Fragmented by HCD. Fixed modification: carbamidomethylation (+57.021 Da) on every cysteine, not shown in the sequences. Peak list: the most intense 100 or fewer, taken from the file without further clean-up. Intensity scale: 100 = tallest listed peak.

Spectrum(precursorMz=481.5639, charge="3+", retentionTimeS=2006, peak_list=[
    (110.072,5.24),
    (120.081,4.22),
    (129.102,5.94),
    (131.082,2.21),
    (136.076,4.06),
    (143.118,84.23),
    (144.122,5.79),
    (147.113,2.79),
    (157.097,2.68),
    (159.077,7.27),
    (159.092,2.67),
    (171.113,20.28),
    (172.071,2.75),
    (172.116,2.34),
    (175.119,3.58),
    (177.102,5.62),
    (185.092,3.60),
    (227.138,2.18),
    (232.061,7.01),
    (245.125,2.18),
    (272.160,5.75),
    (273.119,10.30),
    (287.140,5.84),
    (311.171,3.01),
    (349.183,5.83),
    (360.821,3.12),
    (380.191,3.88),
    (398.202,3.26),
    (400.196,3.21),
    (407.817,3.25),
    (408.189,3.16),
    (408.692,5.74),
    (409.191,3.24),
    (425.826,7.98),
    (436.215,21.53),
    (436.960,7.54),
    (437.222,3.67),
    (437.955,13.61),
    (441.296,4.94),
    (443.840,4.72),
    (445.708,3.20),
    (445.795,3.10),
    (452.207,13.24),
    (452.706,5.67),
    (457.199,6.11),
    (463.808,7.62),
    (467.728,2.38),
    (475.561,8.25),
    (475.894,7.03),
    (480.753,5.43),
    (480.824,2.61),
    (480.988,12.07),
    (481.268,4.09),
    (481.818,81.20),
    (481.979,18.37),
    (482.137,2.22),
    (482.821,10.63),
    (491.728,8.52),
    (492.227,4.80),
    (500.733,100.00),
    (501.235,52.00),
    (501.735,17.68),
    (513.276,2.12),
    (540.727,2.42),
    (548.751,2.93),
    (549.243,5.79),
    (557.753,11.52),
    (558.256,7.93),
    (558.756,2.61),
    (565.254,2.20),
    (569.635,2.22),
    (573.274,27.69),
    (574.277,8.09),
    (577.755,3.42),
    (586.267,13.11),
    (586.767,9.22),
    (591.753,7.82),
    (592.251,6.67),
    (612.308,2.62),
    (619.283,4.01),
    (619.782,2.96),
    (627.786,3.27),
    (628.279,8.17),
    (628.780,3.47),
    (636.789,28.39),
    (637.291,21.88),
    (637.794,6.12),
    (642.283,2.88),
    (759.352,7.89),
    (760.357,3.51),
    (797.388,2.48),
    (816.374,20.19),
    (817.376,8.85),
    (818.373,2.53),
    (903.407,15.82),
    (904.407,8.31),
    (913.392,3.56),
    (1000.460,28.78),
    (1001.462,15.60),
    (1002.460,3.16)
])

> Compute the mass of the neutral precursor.
Neutral mass: 1441.670 Da; formula: (m/z − 1.00728) × 3.

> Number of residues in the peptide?
14 residues in total.

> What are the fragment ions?
175.119 y_1; 349.183 y_3; 436.215 y_4; 573.274 y_5; 287.140 y_5++; 759.352 y_6; 816.374 y_7; 408.692 y_7++; 903.407 y_8; 452.207 y_8++; 1000.460 y_9; 500.733 y_9++; 557.753 y_10++; 586.267 y_11++; 636.789 y_12++; 171.113 b_2; 272.160 b_3; 245.125 y_2-NH3; 491.728 y_9-H2O++; 548.751 y_10-H2O++; 549.243 y_10-NH3++; 577.755 y_11-NH3++; 627.786 y_12-H2O++; 628.279 y_12-NH3++; 311.171 b_4-H2O; 143.118 a_2; 475.561 precursor-H2O+++; 131.082 internal-TG-CO; 157.097 internal-PS-CO; 159.077 internal-TG; 172.071 internal-GN; 185.092 internal-PS; 273.119 internal-TGN; 565.254 internal-PSGWH; 110.072 imm H; 159.092 imm W; 144.122 a_2 isotope; 172.116 b_2 isotope; 409.191 y_7++ isotope; 437.222 y_4 isotope; 452.706 y_8++ isotope; 475.894 precursor-H2O+++ isotope; 492.227 y_9-H2O++ isotope; 501.235 y_9++ isotope; 501.735 y_9++ 2nd isotope; 558.256 y_10++ isotope; 558.756 y_10++ 2nd isotope; 574.277 y_5 isotope; 586.767 y_11++ isotope; 628.780 y_12-NH3++ isotope; 637.291 y_12++ isotope; 637.794 y_12++ 2nd isotope; 760.357 y_6 isotope; 817.376 y_7 isotope; 818.373 y_7 2nd isotope; 904.407 y_8 isotope; 1001.462 y_9 isotope; 1002.460 y_9 2nd isotope

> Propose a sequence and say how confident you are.
GITGNPSGWHSSSR, very strong

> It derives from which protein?
Vasculin-like protein 1 (GPBP1L1, Q9HC44), residues 88 to 101.

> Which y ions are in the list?
y1, y3, y4, y5, y6, y7, y8, y9, y10, y11 and y12.

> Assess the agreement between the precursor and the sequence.
The expected m/z is 481.5639, making the error 0.0 ppm.

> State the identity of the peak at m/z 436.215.
m/z 436.215: y_4, the last 4 residues (SSSR), charge 1+.